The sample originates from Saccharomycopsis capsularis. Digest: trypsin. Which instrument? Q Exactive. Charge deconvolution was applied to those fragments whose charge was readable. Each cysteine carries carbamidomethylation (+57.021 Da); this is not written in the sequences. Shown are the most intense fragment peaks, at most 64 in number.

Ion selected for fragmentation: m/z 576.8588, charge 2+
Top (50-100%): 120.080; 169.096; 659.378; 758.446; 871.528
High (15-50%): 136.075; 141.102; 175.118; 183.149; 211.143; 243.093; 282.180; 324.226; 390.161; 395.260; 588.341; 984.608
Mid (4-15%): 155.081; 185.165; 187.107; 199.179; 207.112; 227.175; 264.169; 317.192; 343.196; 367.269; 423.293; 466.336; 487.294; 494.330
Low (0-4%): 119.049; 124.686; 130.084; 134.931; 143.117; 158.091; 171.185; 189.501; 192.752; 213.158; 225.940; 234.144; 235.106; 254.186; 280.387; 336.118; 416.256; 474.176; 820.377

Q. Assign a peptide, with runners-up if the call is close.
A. APILVATAVAAR
Match confidence: confident, 99%
Also possible: n/a

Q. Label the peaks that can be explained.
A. [(175.118, "y1"), (317.192, "y3"), (416.256, "y4"), (487.294, "y5"), (588.341, "y6"), (659.378, "y7"), (758.446, "y8"), (871.528, "y9"), (984.608, "y10"), (169.096, "b2"), (282.180, "b3"), (395.260, "b4"), (494.330, "b5"), (158.091, "y1-17"), (264.169, "b3-18"), (141.102, "a2"), (254.186, "a3"), (367.269, "a4"), (466.336, "a5"), (183.149, "internal PI-28"), (185.165, "internal LV-28"), (199.179, "internal IL-28"), (211.143, "internal PI"), (213.158, "internal LV"), (227.175, "internal IL"), (324.226, "internal PIL"), (343.196, "internal VATA"), (423.293, "internal PILV")]